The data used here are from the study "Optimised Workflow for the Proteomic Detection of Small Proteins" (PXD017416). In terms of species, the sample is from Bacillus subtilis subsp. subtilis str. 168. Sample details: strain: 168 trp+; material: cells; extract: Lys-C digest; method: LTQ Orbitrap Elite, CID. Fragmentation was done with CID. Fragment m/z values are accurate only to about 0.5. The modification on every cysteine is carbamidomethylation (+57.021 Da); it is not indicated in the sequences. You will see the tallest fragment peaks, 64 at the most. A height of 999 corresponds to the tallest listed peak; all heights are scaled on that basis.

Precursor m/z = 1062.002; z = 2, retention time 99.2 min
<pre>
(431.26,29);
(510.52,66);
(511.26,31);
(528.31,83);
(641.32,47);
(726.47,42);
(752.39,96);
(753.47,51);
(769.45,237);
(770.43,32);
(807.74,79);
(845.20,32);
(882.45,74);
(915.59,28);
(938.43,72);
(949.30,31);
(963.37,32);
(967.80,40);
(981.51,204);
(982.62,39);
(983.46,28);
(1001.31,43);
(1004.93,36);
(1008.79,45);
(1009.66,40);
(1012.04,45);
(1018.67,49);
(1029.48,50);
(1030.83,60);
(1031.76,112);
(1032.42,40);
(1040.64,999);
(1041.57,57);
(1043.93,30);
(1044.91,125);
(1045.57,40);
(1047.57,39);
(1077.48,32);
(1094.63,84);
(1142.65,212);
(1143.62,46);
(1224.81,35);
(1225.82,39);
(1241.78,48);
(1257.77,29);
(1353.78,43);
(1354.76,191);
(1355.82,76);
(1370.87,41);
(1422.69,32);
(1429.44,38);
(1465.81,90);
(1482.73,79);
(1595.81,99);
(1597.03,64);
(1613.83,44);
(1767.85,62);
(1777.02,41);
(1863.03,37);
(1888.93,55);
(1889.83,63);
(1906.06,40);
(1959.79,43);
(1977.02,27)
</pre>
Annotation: 882.45: y7; 1029.48: y8 +F; 1142.65: y9 +L; 1257.77: y10 +D; 1354.76: y11 +P; 1482.73: y12 +Q; 1595.81: y13 +I; 1767.85: y15 +GD; 1012.04: y17++ +VR; 528.31: b5; 641.32: b6 +I; 769.45: b7 +Q; 981.51: b9 +PD; 1094.63: b10 +L; 1241.78: b11 +F; 1370.87: b12 +E; 1613.83: b14 +NE; 1777.02: b15 +Y; 1977.02: b17 +EA; 1465.81: y12-NH3; 511.26: b5-NH3; 752.39: b7-NH3; 1224.81: b11-NH3; 1353.78: b12-NH3; 1888.93: b16-NH3; 770.43: b7 isotope; 982.62: b9 isotope; 1143.62: y9 isotope; 1355.82: y11 isotope; 1889.83: b16-NH3 isotope
Plausible peptides:
* [Carbamyl]-GVRGDIQPDLFENEYEAK: 0.85
PTMs: carbamylation on the N-terminus | Monoisotopic mass: 2121.9967 Da | Bonds covered: 13 of 17 | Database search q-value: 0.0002 | Taxon: Bacillus subtilis | Observed mass: 2121.989 Da